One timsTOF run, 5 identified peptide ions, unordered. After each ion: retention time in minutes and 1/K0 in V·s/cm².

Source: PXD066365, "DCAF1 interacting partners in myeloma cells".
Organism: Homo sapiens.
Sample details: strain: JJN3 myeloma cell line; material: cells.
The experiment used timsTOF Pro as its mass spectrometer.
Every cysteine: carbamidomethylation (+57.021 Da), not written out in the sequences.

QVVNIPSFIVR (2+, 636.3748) RT 91.9 min; 1/K0 = 0.918
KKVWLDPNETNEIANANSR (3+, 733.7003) RT 58.0 min; 1/K0 = 0.902
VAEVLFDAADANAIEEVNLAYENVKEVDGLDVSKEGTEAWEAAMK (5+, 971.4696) RT 113.4 min; 1/K0 = 1.124
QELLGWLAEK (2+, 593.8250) RT 91.7 min; 1/K0 = 0.911
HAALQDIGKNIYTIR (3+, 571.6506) RT 67.9 min; 1/K0 = 0.875